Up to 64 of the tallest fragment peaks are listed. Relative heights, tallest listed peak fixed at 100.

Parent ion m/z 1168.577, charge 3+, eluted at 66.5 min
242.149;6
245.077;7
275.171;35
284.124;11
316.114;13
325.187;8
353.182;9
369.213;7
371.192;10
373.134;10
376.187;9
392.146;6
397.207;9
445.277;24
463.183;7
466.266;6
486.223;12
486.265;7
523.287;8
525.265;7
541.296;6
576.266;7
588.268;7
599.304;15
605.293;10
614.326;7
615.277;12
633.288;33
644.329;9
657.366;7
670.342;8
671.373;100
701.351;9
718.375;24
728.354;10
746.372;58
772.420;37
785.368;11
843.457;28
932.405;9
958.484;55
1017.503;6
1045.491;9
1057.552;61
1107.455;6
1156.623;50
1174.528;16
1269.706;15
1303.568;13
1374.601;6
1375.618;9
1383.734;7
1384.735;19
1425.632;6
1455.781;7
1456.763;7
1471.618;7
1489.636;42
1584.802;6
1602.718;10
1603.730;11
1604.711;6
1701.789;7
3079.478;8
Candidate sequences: {"LFDEAGIPVSGTVEDM(ox)LEEADIVVDATPEGIGAK": "high, 90%"}
Modifications: oxidation on M16 | Chemical formula: C152H243N35O57S | Bond coverage: 16 of 33 | Protein: Glyceraldehyde-3-phosphate dehydrogenase (gap, A0A7J4MUU4) | Order not shown by the fragments: L1-D3, E4-A5, P8-E18, P28-E29, G30-I31, G32-K34
What each peak is:
242.15  int AGI
245.08  int DE
275.17  y3+
284.12  int PEG
316.11  int DEA
371.19  int EAGI
373.13  int DEAG
376.19  b3+
392.15  int FDE
397.21  int PEGI
445.28  y5+
463.18  int FDEA
525.27  int PEGIGA
541.30  int PVSGTV
576.27  b5+
605.29  a6+
615.28  b6-H2O+
633.29  b6+
671.37  y7+
718.38  a7+
728.35  b7-H2O+
746.37  b7+
772.42  y8+
843.46  y9+
958.48  y10+
1057.55  y11+
1156.62  y12+
1269.71  y13+
1384.74  y14+
1455.78  y15+
1584.80  y16+

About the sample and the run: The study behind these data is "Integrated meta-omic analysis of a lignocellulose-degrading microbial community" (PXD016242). Recorded for this sample: organism: SEM1b microbial consortium (Ruminiclostridium thermocellum, Coprothermobacter proteolyticus, Methanothermobacter thermautotrophicus and others); material: cells from culture; medium: spruce cellulose medium; time: 23 h. The protease here was trypsin. The instrument in this experiment was Q Exactive; ions were fragmented by HCD.